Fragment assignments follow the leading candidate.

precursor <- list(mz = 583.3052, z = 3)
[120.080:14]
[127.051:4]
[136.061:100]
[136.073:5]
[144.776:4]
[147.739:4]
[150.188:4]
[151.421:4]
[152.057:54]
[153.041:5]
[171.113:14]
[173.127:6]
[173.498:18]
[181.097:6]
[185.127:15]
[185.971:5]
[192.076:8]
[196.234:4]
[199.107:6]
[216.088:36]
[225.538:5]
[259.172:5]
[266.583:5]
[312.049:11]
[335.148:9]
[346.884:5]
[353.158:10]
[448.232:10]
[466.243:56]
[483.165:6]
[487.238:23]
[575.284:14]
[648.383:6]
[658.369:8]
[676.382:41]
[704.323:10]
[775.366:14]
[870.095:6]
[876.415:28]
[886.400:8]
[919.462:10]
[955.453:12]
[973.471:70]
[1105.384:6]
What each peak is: y8 at 973.471 | b5 at 466.243 | b7 at 676.382 | y7 at 876.415 | y8²⁺ at 487.238 | y1 at 185.127 | y4 at 575.284 | y6 at 775.366 | immonium F at 120.080 | int PT-CO at 171.113 | y8-H2O at 955.453 | b4 at 353.158 | b5-H2O at 448.232 | y5 at 704.323 | b4-H2O at 335.148 | b7-H2O at 658.369 | int PT-H2O at 181.097 | a7 at 648.383 | int PT at 199.107
Top hit: HGGTIPIVPTAEFQDR(+10.01)
Confidence in the match: firm
Precursor error: +0.5 ppm; Bonds covered: 9 of 15; From protein: Glutamate dehydrogenase 1, mitochondrial (GLUD1, P00367); Protein's organism: Homo sapiens

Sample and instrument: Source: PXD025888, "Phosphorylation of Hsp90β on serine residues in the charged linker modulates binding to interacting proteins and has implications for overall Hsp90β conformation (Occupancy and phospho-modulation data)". Origin (species): Homo sapiens. The spectra were recorded on Orbitrap Fusion.